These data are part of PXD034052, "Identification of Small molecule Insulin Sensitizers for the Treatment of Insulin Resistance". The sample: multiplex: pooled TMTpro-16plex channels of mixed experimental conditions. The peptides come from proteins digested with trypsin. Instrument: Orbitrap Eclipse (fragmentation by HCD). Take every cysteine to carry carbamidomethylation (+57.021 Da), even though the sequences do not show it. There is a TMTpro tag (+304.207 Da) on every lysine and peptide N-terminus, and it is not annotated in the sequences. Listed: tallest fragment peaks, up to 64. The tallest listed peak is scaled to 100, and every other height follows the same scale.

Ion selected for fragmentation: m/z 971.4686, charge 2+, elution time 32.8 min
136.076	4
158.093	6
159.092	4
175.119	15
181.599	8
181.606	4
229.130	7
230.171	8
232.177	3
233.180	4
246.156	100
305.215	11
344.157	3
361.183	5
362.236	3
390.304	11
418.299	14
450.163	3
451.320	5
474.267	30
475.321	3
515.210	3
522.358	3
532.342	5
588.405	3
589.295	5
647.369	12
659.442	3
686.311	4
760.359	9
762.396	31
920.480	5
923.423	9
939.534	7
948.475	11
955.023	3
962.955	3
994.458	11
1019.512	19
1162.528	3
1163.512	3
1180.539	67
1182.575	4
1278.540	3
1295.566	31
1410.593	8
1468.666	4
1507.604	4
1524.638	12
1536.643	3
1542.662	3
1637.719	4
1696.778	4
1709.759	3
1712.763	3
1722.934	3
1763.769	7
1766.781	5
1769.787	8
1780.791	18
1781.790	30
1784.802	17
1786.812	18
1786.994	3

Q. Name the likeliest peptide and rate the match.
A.
  LNDDWAYGNDLDAR (firm, 99%)

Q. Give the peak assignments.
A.
m/z 175.119: y1
m/z 246.156: y2
m/z 361.183: y3
m/z 474.267: y4
m/z 589.295: y5
m/z 760.359: y7
m/z 923.423: y8
m/z 994.458: y9
m/z 1180.539: y10
m/z 1295.566: y11
m/z 1410.593: y12
m/z 1524.638: y13
m/z 418.299: b1
m/z 532.342: b2
m/z 647.369: b3
m/z 762.396: b4
m/z 948.475: b5
m/z 1019.512: b6
m/z 1182.575: b7
m/z 1468.666: b10
m/z 1696.778: b12
m/z 158.093: y1-NH3
m/z 229.130: y2-NH3
m/z 344.157: y3-NH3
m/z 686.311: y6-NH3
m/z 1162.528: y10-H2O
m/z 1163.512: y10-NH3
m/z 1278.540: y11-NH3
m/z 1507.604: y13-NH3
m/z 390.304: a1
m/z 920.480: a5
m/z 962.955: precursor-NH3^2+
m/z 450.163: int(YGND)
m/z 136.076: imm(Y)
m/z 159.092: imm(W)
m/z 305.215: tag ion

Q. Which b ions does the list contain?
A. b1, b2, b3, b4, b5, b6, b7, b10 and b12.